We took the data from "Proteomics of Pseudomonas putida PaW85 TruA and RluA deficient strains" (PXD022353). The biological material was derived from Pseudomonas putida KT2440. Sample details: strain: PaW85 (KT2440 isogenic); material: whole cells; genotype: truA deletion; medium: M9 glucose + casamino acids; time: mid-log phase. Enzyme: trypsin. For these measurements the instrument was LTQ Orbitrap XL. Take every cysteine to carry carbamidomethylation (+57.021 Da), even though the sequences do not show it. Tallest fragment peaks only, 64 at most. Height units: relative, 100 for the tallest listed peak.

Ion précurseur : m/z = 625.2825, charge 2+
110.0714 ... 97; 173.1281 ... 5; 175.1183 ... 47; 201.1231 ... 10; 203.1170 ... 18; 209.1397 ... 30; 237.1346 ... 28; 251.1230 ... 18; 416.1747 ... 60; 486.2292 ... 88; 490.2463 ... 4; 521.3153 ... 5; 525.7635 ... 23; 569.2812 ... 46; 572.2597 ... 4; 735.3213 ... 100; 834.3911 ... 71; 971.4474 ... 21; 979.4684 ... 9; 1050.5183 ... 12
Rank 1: FMHVYEMHR
Confidence: confident, 99%
Modified residues: none | Matched intensity: 81% | Bond coverage: 5 of 8 | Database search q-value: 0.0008 | Measured neutral mass: 1248.550 Da | Residues the ladder does not order: F1-M2, E6-H8
What each peak is: 735.3213 -> y5 | 110.0714 -> Imm-H | 486.2292 -> y7(2+) | 834.3911 -> y6 | 416.1747 -> b3 | 175.1183 -> y1 | 209.1397 -> internal-HV-CO | 237.1346 -> internal-HV | 971.4474 -> y7 | 251.1230 -> a2 | 572.2597 -> y4